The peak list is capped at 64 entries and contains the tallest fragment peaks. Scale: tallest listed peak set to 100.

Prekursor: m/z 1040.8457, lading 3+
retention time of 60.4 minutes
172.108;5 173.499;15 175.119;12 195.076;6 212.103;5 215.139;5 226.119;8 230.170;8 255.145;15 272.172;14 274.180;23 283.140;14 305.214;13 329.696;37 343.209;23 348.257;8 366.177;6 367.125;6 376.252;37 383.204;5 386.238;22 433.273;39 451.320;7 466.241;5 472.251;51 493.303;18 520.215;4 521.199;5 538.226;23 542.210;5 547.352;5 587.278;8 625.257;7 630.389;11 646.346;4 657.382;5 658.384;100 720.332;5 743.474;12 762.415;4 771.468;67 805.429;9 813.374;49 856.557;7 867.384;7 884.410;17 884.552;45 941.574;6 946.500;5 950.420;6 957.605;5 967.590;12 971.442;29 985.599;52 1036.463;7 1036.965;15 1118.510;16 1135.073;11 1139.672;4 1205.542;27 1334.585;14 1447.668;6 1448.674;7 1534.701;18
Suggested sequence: (tmtpro)-AGPQLLTPGQM(ox)GDSLESFSAPEDEAPR, probability 0.99
Modified residues: a TMTpro tag on the N-terminus and oxidation on M11 | Elemental formula: C127[13C]7H211N33[15N]2O48S | Precursor mass error: +3.5 ppm | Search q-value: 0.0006
Annotated peaks:
172.108;5[y3^2+] 173.499;15[?] 175.119;12[y1] 195.076;6[?] 212.103;5[?] 215.139;5[int. LT] 226.119;8[int. PQ] 230.170;8[?] 255.145;15[y2-NH3] 272.172;14[y2] 274.180;23[?] 283.140;14[int. GPQ] 305.214;13[intact tag] 329.696;37[?] 343.209;23[y3] 348.257;8[a1] 366.177;6[?] 367.125;6[?] 376.252;37[b1] 383.204;5[?] 386.238;22[?] 433.273;39[b2] 451.320;7[?] 466.241;5[?] 472.251;51[y4] 493.303;18[?] 520.215;4[?] 521.199;5[?] 538.226;23[?] 542.210;5[int. PEDEA] 547.352;5[?] 587.278;8[y5] 625.257;7[?] 630.389;11[a4] 646.346;4[?] 657.382;5[?] 658.384;100[b4] 720.332;5[?] 743.474;12[a5] 762.415;4[?] 771.468;67[b5] 805.429;9[?] 813.374;49[y7] 856.557;7[a6] 867.384;7[y8-NH3] 884.410;17[y8] 884.552;45[b6] 941.574;6[?] 946.500;5[?] 950.420;6[?] 957.605;5[a7] 967.590;12[b7-H2O] 971.442;29[y9] 985.599;52[b7] 1036.463;7[?] 1036.965;15[?] 1118.510;16[y10] 1135.073;11[?] 1139.672;4[b9] 1205.542;27[y11] 1334.585;14[y12] 1447.668;6[y13] 1448.674;7[y13 isotope] 1534.701;18[y14]

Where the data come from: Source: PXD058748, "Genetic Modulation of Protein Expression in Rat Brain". The biological material was derived from Rattus norvegicus. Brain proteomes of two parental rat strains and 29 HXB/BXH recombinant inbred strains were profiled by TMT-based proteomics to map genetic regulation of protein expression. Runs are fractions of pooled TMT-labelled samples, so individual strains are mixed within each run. Digest: trypsin. Instrument = Orbitrap Fusion; fragmentation = HCD.